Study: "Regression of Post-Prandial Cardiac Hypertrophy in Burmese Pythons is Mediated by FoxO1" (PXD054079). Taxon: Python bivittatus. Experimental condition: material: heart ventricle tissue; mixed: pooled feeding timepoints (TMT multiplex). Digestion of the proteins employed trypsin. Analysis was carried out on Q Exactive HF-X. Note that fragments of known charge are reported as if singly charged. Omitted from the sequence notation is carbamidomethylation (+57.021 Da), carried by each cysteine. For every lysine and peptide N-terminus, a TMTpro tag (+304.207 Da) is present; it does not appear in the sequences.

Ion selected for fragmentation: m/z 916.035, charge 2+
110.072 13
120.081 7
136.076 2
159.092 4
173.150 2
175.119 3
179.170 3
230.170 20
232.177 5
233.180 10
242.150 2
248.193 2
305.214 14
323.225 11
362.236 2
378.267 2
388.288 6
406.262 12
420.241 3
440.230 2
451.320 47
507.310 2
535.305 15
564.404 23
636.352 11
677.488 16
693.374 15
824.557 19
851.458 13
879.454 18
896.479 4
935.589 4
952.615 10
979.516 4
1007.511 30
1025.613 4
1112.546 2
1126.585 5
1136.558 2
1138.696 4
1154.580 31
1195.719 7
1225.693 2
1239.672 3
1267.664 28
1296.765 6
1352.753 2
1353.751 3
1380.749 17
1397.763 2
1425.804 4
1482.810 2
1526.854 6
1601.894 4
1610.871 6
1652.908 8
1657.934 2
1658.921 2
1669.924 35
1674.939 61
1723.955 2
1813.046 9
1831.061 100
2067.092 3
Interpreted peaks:
y1: 451.320
y2: 564.404
y3: 677.488
y4: 824.557
y5: 952.615
y6: 1138.696
y7: 1195.719
y8: 1296.765
y9: 1425.804
b1: 406.262
b2: 535.305
b3: 636.352
b4: 693.374
b5: 879.454
b6: 1007.511
b7: 1154.580
b8: 1267.664
b9: 1380.749
y5-NH3: 935.589
a1: 378.267
a2: 507.310
a5: 851.458
a6: 979.516
a7: 1126.585
a8: 1239.672
a9: 1352.753
precursor: 1831.061
imm. F: 120.081
imm. W: 159.092
intact tag: 305.214
a9 isotope: 1353.751
First choice: TETGWQFLLK [firm, 99%]
PTMs: only the fixed ones
Intensity explained: 66%
Backbone bonds with an ion: 9 of 9
From protein: Leucyl-cystinyl aminopeptidase (LNPEP, A0A9F2QXR8)
Measured neutral mass: 1830.055 Da
Order not fixed by the main ion series: none